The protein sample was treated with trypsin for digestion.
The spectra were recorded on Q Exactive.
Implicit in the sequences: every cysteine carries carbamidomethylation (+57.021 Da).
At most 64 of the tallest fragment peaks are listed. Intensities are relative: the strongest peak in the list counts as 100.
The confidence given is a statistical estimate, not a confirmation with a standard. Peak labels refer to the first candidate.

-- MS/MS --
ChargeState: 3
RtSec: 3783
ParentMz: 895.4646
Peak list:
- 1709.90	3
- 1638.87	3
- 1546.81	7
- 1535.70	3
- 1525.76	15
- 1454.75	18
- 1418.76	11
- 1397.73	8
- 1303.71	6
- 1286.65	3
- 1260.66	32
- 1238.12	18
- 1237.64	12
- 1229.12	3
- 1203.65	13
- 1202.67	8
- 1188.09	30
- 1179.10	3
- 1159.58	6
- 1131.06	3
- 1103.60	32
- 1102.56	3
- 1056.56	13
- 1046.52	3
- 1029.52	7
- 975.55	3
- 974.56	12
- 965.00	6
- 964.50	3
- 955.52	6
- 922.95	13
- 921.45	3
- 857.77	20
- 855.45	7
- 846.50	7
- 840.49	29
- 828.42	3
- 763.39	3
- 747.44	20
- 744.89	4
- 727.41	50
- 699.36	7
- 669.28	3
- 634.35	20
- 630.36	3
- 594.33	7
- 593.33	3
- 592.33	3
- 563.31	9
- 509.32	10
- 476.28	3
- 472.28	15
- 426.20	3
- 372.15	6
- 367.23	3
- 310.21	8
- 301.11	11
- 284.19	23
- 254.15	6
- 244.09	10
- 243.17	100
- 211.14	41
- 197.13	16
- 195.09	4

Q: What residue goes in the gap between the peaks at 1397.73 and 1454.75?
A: The residue matching the gap of 57.02 is glycine (G), residue mass 57.02.

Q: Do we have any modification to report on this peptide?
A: None to report.

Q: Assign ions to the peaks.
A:
m/z 195.09: internal-GH
m/z 197.13: internal-PV
m/z 211.14: b2
m/z 254.15: internal-PVG
m/z 310.21: b3
m/z 367.23: b4
m/z 472.28: y4
m/z 630.36: y6
m/z 699.36: y13 2+
m/z 727.41: y7
m/z 763.39: y15 2+
m/z 828.42: b9
m/z 840.49: y8
m/z 855.45: y17 2+
m/z 857.77: y26 3+
m/z 922.95: b19 2+
m/z 955.52: y9
m/z 964.50: y19 2+
m/z 965.00: y19 2+ isotope
m/z 1046.52: b11
m/z 1056.56: y10
m/z 1102.56: y21 2+
m/z 1131.06: y22 2+
m/z 1159.58: y23 2+
m/z 1179.10: y24-H2O 2+
m/z 1188.09: y24 2+
m/z 1203.65: y11
m/z 1229.12: y25-NH3 2+
m/z 1237.64: y25 2+
m/z 1260.66: y12
m/z 1397.73: y13
m/z 1454.75: y14
m/z 1525.76: y15
m/z 1638.87: y16
m/z 1709.90: y17

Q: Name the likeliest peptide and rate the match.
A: LPVGGGFEAFAIAGHGFTDIPGTPSIR 0.99